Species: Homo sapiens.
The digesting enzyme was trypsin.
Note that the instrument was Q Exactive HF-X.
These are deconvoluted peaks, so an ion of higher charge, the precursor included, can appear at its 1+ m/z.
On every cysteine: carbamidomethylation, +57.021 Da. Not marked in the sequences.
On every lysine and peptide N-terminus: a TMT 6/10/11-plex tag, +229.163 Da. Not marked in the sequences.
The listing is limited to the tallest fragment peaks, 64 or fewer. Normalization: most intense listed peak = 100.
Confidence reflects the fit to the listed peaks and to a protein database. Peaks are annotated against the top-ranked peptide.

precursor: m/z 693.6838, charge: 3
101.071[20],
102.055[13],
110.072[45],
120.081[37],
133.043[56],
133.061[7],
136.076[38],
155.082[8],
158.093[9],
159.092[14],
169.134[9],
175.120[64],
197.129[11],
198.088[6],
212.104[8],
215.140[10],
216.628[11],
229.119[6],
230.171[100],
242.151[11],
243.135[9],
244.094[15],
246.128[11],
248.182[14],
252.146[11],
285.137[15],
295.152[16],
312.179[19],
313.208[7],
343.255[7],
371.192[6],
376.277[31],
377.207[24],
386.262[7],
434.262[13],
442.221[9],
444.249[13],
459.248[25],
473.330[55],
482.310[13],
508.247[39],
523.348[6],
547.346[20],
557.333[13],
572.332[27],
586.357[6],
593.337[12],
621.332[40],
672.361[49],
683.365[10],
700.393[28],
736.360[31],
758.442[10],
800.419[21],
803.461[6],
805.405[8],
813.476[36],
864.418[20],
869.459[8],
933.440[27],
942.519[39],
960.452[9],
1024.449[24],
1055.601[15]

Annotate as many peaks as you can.
y1+ 175.120
y2+ 312.179
y3+ 459.248
y4+ 572.332
y5+ 700.393
y6+ 813.476
y7+ 942.519
y8+ 1055.601
b1+ 377.207
b2+ 508.247
b3+ 621.332
b4+ 736.360
b5+ 864.418
b6+ 1024.449
y1-NH3+ 158.093
y2-NH3+ 295.152
y3-NH3+ 442.221
y5-NH3+ 683.365
b2-CH4SO+ 444.249
b3-CH4SO+ 557.333
b4-CH4SO+ 672.361
b5-CH4SO+ 800.419
b6-CH4SO+ 960.452
a3+ 593.337
internal-LE-CO 215.140
internal-LD 229.119
internal-LQ 242.151
internal-LE 243.135
internal-DQ 244.094
internal-FH 285.137
internal-ELQ 371.192
imm. Q 101.071
imm. E 102.055
imm. H 110.072
imm. F 120.081
imm. C(cam) 133.043
tag ion 230.171

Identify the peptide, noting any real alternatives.
M(+15.99)MLDQCLELQLFHR (95%)

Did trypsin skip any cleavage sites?
Zero missed sites.

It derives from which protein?
Spectrin alpha chain, non-erythrocytic 1 (SPTAN1, Q13813), residues 1439 to 1452.